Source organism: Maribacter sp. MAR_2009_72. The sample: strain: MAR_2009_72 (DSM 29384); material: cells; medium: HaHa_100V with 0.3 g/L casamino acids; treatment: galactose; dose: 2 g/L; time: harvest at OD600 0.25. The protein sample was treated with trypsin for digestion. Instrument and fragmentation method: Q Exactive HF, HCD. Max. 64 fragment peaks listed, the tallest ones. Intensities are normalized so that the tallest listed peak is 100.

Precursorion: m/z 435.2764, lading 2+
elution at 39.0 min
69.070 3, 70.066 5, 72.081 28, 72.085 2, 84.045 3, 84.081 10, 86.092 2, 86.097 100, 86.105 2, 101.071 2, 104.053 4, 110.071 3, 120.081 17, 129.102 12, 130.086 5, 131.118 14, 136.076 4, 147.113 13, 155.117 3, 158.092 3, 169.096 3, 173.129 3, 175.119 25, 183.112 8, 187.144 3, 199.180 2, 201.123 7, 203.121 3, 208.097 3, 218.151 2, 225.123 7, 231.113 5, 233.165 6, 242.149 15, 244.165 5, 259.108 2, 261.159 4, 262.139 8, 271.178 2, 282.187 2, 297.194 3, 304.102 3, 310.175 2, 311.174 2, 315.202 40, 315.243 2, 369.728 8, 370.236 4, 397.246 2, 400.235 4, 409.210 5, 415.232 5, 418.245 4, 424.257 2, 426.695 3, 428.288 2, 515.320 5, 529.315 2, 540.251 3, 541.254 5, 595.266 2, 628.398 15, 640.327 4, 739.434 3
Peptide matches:
  IQLSIPAK [0.99]
Precursor error: +0.1 ppm
Matched intensity: 55%
Bonds covered: 6 of 7
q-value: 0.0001
Neutral mass: 868.538 Da
Peak identities:
m/z 147.11: y1
m/z 218.15: y2
m/z 315.20: y3
m/z 428.29: y4
m/z 515.32: y5
m/z 628.40: y6
m/z 242.15: b2
m/z 129.10: y1-H2O
m/z 130.09: y1-NH3
m/z 201.12: y2-NH3
m/z 297.19: y3-H2O
m/z 739.43: y7-NH3
m/z 369.73: y7-H2O^2
m/z 225.12: b2-NH3
m/z 424.26: b4-H2O
m/z 169.10: internal PA
m/z 70.07: immonium P
m/z 84.05: immonium Q-NH3
m/z 84.08: immonium K-NH3
m/z 86.10: immonium L/I
m/z 101.07: immonium Q